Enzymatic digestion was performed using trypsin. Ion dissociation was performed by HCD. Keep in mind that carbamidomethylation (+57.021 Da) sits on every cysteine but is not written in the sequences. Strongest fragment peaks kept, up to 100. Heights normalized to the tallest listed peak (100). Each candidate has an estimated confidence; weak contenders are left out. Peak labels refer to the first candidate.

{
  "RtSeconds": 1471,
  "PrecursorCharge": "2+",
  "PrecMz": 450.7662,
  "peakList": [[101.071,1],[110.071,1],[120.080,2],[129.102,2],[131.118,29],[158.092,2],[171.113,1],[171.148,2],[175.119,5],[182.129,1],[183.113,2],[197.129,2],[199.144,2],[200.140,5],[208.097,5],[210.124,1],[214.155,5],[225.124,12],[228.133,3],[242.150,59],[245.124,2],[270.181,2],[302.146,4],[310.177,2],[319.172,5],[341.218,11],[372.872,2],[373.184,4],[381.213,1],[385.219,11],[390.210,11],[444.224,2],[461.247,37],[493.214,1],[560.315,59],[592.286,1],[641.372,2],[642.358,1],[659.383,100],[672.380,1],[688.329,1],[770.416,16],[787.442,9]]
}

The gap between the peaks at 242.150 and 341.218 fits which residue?
Gap of 99.068 observed, consistent with residue mass 99.068 for valine (V).

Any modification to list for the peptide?
The answer is no.

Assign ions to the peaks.
  175.119 y1 +R
  319.172 y3 +GS
  390.210 y4 +A
  461.247 y5 +A
  560.315 y6 +V
  659.383 y7 +V
  787.442 y8 +Q
  242.150 b2 +LQ
  341.218 b3 +V
  158.092 y1-NH3
  245.124 y2-NH3
  302.146 y3-NH3
  373.184 y4-NH3
  444.224 y5-NH3
  641.372 y7-H2O
  642.358 y7-NH3
  770.416 y8-NH3
  385.219 y8-H2O^2+
  225.124 b2-NH3
  214.155 a2
  171.113 internal-VA
  171.148 internal-VV-CO
  199.144 internal-VV
  200.140 internal-QV-CO
  228.133 internal-QV
  270.181 internal-VVA
  101.071 immonium Q

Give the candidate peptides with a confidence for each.
LQVVAAGSR (0.99)

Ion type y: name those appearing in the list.
y1, y3, y4, y5, y6, y7 and y8.

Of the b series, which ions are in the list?
b2 and b3.

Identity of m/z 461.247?
At m/z 461.247: y5, corresponding to the last 5 residues (AAGSR), charge 1+.